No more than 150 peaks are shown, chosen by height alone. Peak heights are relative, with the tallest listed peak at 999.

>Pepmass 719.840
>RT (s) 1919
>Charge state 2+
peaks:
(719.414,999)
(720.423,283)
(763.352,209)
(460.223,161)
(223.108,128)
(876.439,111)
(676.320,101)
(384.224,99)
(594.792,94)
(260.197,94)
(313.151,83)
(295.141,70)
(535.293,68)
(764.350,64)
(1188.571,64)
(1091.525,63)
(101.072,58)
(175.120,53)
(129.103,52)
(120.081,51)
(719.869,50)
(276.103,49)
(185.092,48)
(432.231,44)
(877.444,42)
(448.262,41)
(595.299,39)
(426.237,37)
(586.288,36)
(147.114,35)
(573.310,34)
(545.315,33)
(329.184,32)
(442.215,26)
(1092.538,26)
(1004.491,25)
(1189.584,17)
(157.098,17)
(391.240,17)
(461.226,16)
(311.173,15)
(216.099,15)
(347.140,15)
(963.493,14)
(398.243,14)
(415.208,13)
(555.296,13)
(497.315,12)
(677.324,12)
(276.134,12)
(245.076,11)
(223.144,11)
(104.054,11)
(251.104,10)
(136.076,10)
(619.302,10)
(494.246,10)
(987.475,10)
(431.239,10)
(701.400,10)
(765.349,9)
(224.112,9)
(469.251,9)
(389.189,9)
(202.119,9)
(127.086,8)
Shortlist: {"SYPSQLSGGMQQR": "99%"}
PTMs: none | Cleavages seen: 9 of 12 | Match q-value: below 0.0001 | Neutral mass: 1437.665 Da | Order not fixed by the main ion series: S1-Y2, G9-M10
Fragment annotation:
175.120 y1
431.239 y3
619.302 y5
876.439 y8
1004.491 y9
1091.525 y10
1188.571 y11
594.792 y11++
251.104 b2
676.320 b6
763.352 b7
987.475 y9-NH3
494.246 y9-NH3++
586.288 y11-NH3++
223.108 a2
157.098 internal-PS-CO
185.092 internal-PS
216.099 internal-SQ
295.141 internal-PSQ-H2O
311.173 internal-SQL-H2O
313.151 internal-PSQ
329.184 internal-SQL
426.237 internal-PSQL
101.072 imm. Q
104.054 imm. M
136.076 imm. Y
224.112 a2 iso1
595.299 y11++ iso1
677.324 b6 iso1
764.350 b7 iso1
765.349 b7 iso2
877.444 y8 iso1
1189.584 y11 iso1

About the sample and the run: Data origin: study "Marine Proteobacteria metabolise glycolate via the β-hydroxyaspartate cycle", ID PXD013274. Sample from Paracoccus denitrificans PD1222. Peptides were produced with trypsin as the protease. Spectra were acquired on Q Exactive.